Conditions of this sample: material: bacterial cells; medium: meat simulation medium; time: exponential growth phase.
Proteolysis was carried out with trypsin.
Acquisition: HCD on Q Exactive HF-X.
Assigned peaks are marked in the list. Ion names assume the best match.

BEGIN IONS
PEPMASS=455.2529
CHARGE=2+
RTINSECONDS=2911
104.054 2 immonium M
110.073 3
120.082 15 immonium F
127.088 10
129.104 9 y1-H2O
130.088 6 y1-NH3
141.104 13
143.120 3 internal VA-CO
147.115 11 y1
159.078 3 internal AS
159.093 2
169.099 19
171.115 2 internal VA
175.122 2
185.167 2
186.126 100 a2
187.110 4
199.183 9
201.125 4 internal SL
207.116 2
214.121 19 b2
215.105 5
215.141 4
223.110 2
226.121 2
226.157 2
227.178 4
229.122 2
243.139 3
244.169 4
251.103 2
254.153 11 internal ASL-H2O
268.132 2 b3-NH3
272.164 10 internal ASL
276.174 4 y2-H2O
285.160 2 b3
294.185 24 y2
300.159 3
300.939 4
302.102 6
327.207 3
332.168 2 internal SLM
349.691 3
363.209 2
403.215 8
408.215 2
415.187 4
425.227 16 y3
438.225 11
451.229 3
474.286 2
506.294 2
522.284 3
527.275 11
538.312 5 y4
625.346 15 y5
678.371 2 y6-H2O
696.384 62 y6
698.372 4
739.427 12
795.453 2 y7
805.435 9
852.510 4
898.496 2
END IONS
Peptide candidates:
- NVASLMFK - 99%
Calculated mass: 908.4790 Da
Intensity explained: 64%
Measured neutral mass: 908.491 Da